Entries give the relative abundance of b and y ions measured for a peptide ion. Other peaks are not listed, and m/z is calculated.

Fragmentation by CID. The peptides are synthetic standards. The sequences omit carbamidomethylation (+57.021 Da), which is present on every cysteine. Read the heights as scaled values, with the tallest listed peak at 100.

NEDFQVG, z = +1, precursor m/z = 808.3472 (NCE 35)
244.0928 ... 1 (b_2)
303.1663 ... 3 (y_3)
359.1198 ... 4 (b_3)
450.2347 ... 1 (y_4)
506.1881 ... 10 (b_4)
565.2617 ... 2 (y_5)
634.2467 ... 32 (b_5)
733.3151 ... 100 (b_6)

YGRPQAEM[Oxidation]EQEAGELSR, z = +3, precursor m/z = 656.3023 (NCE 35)
262.1510 ... 10 (y_2)
316.6718 ... 1 (y_6^2+)
375.2350 ... 18 (y_3)
377.1932 ... 19 (b_3)
381.1931 ... 2 (y_7^2+)
401.6957 ... 3 (b_7^2+)
445.2223 ... 4 (y_8^2+)
474.2459 ... 1 (b_4)
475.2134 ... 27 (b_8^2+)
504.2776 ... 16 (y_4)
509.7436 ... 1 (y_9^2+)
539.7347 ... 35 (b_9^2+)
561.2991 ... 89 (y_5)
583.2614 ... 12 (y_10^2+)
602.3045 ... 12 (b_5)
603.7640 ... 94 (b_10^2+)
632.3362 ... 89 (y_6)
647.7827 ... 20 (y_11^2+)
668.2853 ... 60 (b_11^2+)
673.3416 ... 10 (b_6)
683.3012 ... 4 (y_12^2+)
703.8039 ... 100 (b_12^2+)
732.3146 ... 19 (b_13^2+)
747.3304 ... 2 (y_13^2+)
761.3788 ... 61 (y_7)
795.8569 ... 25 (y_14^2+)
796.8359 ... 31 (b_14^2+)
802.3842 ... 20 (b_7)
853.3779 ... 26 (b_15^2+)
873.9074 ... 4 (y_15^2+)
889.4374 ... 15 (y_8)
896.8940 ... 11 (b_16^2+)
902.4182 ... 1 (y_16^2+)
949.4196 ... 12 (b_8)
1018.4800 ... 11 (y_9)
1078.4623 ... 8 (b_9)
1165.5154 ... 3 (y_10)
1206.5208 ... 2 (b_10)

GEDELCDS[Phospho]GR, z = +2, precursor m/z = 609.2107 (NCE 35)
175.1190 ... 3 (y_1)
187.0713 ... 8 (b_2)
232.1404 ... 12 (y_2)
302.0983 ... 21 (b_3)
337.6018 ... 3 (y_5^2+)
394.1439 ... 5 (y_6^2+)
399.1388 ... 27 (y_3)
431.1409 ... 28 (b_4)
458.6652 ... 14 (y_7^2+)
514.1657 ... 46 (y_4)
516.1786 ... 100 (y_8^2+)
544.2249 ... 60 (b_5)
580.6999 ... 10 (y_9^2+)
674.1964 ... 80 (y_5)
704.2556 ... 26 (b_6)
787.2805 ... 71 (y_6)
819.2825 ... 13 (b_7)
916.3230 ... 12 (y_7)
986.2809 ... 2 (b_8)
1031.3500 ... 29 (y_8)
1043.3024 ... 4 (b_9)

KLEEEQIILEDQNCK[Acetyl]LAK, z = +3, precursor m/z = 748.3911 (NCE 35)
218.1499 ... 3 (y_2)
331.2340 ... 7 (y_3)
371.2289 ... 2 (b_3)
388.2102 ... 2 (y_6^2+)
435.7320 ... 3 (b_7^2+)
452.2395 ... 3 (y_7^2+)
492.2740 ... 12 (b_8^2+)
500.2715 ... 3 (b_4)
501.3395 ... 13 (y_4)
509.7529 ... 9 (y_8^2+)
548.8160 ... 10 (b_9^2+)
574.2742 ... 7 (y_9^2+)
613.3373 ... 13 (b_10^2+)
629.3141 ... 4 (b_5)
630.8163 ... 16 (y_10^2+)
661.3702 ... 20 (y_5)
670.8508 ... 6 (b_11^2+)
687.3583 ... 7 (y_11^2+)
734.8801 ... 15 (b_12^2+)
757.3727 ... 5 (b_6)
775.4131 ... 25 (y_6)
791.9016 ... 14 (b_13^2+)
807.9296 ... 2 (y_13^2+)
870.4567 ... 21 (b_7)
871.9169 ... 14 (b_14^2+)
872.4509 ... 6 (y_14^2+)
903.4717 ... 10 (y_7)
936.9722 ... 1 (y_15^2+)
956.9697 ... 22 (b_15^2+)
983.5408 ... 34 (b_8)
1001.4935 ... 6 (y_16^2+)
1013.5117 ... 58 (b_16^2+)
1018.4986 ... 22 (y_8)
1049.0303 ... 100 (b_17^2+)
1058.0355 ... 1 (y_17^2+)
1096.6249 ... 13 (b_9)
1147.5413 ... 15 (y_9)
1225.6675 ... 11 (b_10)
1260.6252 ... 7 (y_10)
1340.6943 ... 3 (b_11)

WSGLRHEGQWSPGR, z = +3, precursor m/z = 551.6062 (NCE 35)
274.1186 ... 6 (b_2)
329.1932 ... 16 (y_3)
416.2252 ... 29 (y_4)
433.7170 ... 13 (b_7^2+)
444.2242 ... 6 (b_4)
462.2278 ... 10 (b_8^2+)
526.2570 ... 52 (b_9^2+)
527.2466 ... 13 (y_9^2+)
602.3045 ... 32 (y_5)
605.2972 ... 19 (y_10^2+)
619.2967 ... 19 (b_10^2+)
661.8392 ... 6 (y_11^2+)
662.8127 ... 10 (b_11^2+)
690.3500 ... 100 (y_12^2+)
730.3631 ... 6 (y_6)
733.8660 ... 84 (y_13^2+)
737.3842 ... 10 (b_6)
739.8499 ... 10 (b_13^2+)
787.3846 ... 13 (y_7)

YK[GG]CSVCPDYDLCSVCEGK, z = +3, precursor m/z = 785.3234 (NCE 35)
283.6232 ... 1 (b_3^2+)
333.1768 ... 6 (y_3)
340.1576 ... 1 (y_6^2+)
376.6734 ... 5 (b_5^2+)
406.2085 ... 10 (b_2)
420.1729 ... 6 (y_7^2+)
456.6888 ... 7 (b_6^2+)
476.7150 ... 9 (y_8^2+)
493.2075 ... 40 (y_4)
534.2285 ... 2 (y_9^2+)
562.7286 ... 6 (b_8^2+)
566.2391 ... 8 (b_3)
592.2759 ... 14 (y_5)
615.7601 ... 7 (y_10^2+)
644.2603 ... 13 (b_9^2+)
653.2712 ... 6 (b_4)
673.2736 ... 2 (y_11^2+)
679.3079 ... 56 (y_6)
701.7737 ... 17 (b_10^2+)
721.8000 ... 100 (y_12^2+)
752.3396 ... 56 (b_5)
758.3158 ... 28 (b_11^2+)
801.8153 ... 42 (y_13^2+)
838.3311 ... 15 (b_12^2+)
839.3386 ... 81 (y_7)
851.3495 ... 5 (y_14^2+)
881.8471 ... 4 (b_13^2+)
894.8655 ... 9 (y_15^2+)
912.3702 ... 68 (b_6)
931.3813 ... 16 (b_14^2+)
952.4227 ... 24 (y_8)
974.8809 ... 26 (y_16^2+)
1009.4230 ... 2 (b_7)
1011.3967 ... 9 (b_15^2+)
1067.4496 ... 38 (y_9)
1075.9180 ... 19 (b_16^2+)
1095.9498 ... 2 (y_17^2+)
1104.4287 ... 7 (b_17^2+)
1124.4500 ... 5 (b_8)
1230.5129 ... 9 (y_10)
1287.5133 ... 2 (b_9)
1345.5399 ... 2 (y_11)
1402.5402 ... 3 (b_10)
1442.5927 ... 13 (y_12)
1515.6243 ... 2 (b_11)

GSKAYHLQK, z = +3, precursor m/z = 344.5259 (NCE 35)
145.0608 ... 11 (b_2)
147.1128 ... 25 (y_1)
172.6001 ... 5 (b_4^2+)
194.6314 ... 4 (y_3^2+)
254.1317 ... 3 (b_5^2+)
263.1608 ... 23 (y_4^2+)
273.1557 ... 4 (b_3)
275.1714 ... 8 (y_2)
322.6612 ... 100 (b_6^2+)
344.1928 ... 3 (b_4)
379.2032 ... 17 (b_7^2+)
380.2110 ... 64 (y_6^2+)
388.2554 ... 76 (y_3)
443.2325 ... 59 (b_8^2+)
444.2585 ... 68 (y_7^2+)
487.7745 ... 80 (y_8^2+)
507.2562 ... 11 (b_5)
525.3143 ... 9 (y_4)
644.3151 ... 9 (b_6)
757.3992 ... 1 (b_7)
759.4148 ... 3 (y_6)

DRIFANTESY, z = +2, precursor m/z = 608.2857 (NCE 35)
182.0812 ... 22 (y_1)
269.1132 ... 58 (y_2)
272.1353 ... 7 (b_2)
302.1661 ... 1 (b_5^2+)
359.1876 ... 2 (b_6^2+)
385.2194 ... 13 (b_3)
398.1558 ... 13 (y_3)
409.7114 ... 10 (b_7^2+)
474.2327 ... 16 (b_8^2+)
499.2035 ... 30 (y_4)
517.7487 ... 85 (b_9^2+)
532.2878 ... 30 (b_4)
550.7722 ... 5 (y_9^2+)
603.3250 ... 6 (b_5)
684.2835 ... 23 (y_6)
717.3679 ... 41 (b_6)
818.4155 ... 30 (b_7)
831.3519 ... 10 (y_7)
944.4360 ... 9 (y_8)
947.4581 ... 100 (b_8)
1034.4901 ... 67 (b_9)

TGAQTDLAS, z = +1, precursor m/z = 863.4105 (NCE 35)
358.1721 ... 2 (b_4)
459.2198 ... 2 (b_5)
574.2467 ... 12 (b_6)
634.3043 ... 3 (y_6)
687.3308 ... 41 (b_7)
705.3414 ... 2 (y_7)
758.3679 ... 100 (b_8)

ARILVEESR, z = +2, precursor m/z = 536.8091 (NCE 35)
175.1190 ... 4 (y_1)
228.1455 ... 6 (b_2)
262.1510 ... 69 (y_2)
341.2296 ... 2 (b_3)
391.1936 ... 16 (y_3)
454.3136 ... 3 (b_4)
520.2361 ... 11 (y_4)
553.3820 ... 8 (b_5)
619.3046 ... 12 (y_5)
682.4246 ... 29 (b_6)
732.3887 ... 14 (y_6)
811.4672 ... 100 (b_7)
845.4727 ... 23 (y_7)
898.4993 ... 8 (b_8)

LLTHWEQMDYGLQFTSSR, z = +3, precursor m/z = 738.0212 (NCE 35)
262.1510 ... 6 (y_2)
299.1532 ... 2 (y_5^2+)
349.1830 ... 35 (y_3)
363.1825 ... 6 (y_6^2+)
419.7245 ... 5 (y_7^2+)
448.2352 ... 6 (y_8^2+)
450.2307 ... 46 (y_4)
454.7349 ... 2 (b_7^2+)
520.2551 ... 4 (b_8^2+)
529.7669 ... 14 (y_9^2+)
577.7686 ... 17 (b_9^2+)
587.2804 ... 4 (y_10^2+)
597.2991 ... 100 (y_5)
651.3613 ... 6 (b_5)
652.8006 ... 4 (y_11^2+)
659.3002 ... 38 (b_10^2+)
687.8110 ... 57 (b_11^2+)
716.8299 ... 5 (y_12^2+)
725.3577 ... 72 (y_6)
744.3530 ... 16 (b_12^2+)
780.4039 ... 6 (b_6)
781.3512 ... 2 (y_13^2+)
808.3823 ... 83 (b_13^2+)
838.4418 ... 13 (y_7)
874.3909 ... 6 (y_14^2+)
881.9165 ... 61 (b_14^2+)
895.4632 ... 46 (y_8)
908.4625 ... 9 (b_7)
932.4404 ... 76 (b_15^2+)
975.9564 ... 22 (b_16^2+)
993.4442 ... 4 (y_16^2+)
1019.4724 ... 5 (b_17^2+)
1039.5029 ... 7 (b_8)
1058.5265 ... 10 (y_9)
1154.5299 ... 15 (b_9)
1173.5535 ... 6 (y_10)
1317.5933 ... 8 (b_10)
1374.6147 ... 10 (b_11)
1487.6987 ... 5 (b_12)

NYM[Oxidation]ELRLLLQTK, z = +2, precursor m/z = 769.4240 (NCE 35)
248.1605 ... 28 (y_2)
278.1135 ... 7 (b_2)
358.2393 ... 28 (y_6^2+)
376.2191 ... 23 (y_3)
412.1920 ... 5 (b_6^2+)
425.1489 ... 5 (b_3)
436.2898 ... 2 (y_7^2+)
468.7340 ... 7 (b_7^2+)
489.3031 ... 65 (y_4)
492.8318 ... 5 (y_8^2+)
525.2761 ... 9 (b_8^2+)
554.1915 ... 9 (b_4)
557.3531 ... 2 (y_9^2+)
581.8181 ... 12 (b_9^2+)
602.3872 ... 23 (y_5)
630.8708 ... 23 (y_10^2+)
645.8474 ... 9 (b_10^2+)
667.2756 ... 7 (b_5)
696.3712 ... 14 (b_11^2+)
712.4025 ... 19 (y_11^2+)
715.4713 ... 30 (y_6)
823.3767 ... 21 (b_6)
871.5724 ... 21 (y_7)
936.4608 ... 26 (b_7)
984.6564 ... 26 (y_8)
1049.5448 ... 88 (b_8)
1113.6990 ... 14 (y_9)
1162.6289 ... 100 (b_9)
1260.7344 ... 9 (y_10)
1290.6875 ... 70 (b_10)
1391.7351 ... 30 (b_11)

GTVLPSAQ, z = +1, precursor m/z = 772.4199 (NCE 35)
305.1456 ... 1 (y_3)
371.2289 ... 3 (b_4)
402.1983 ... 100 (y_4)
468.2816 ... 2 (b_5)
515.2824 ... 18 (y_5)
555.3137 ... 4 (b_6)
614.3508 ... 3 (y_6)
626.3508 ... 40 (b_7)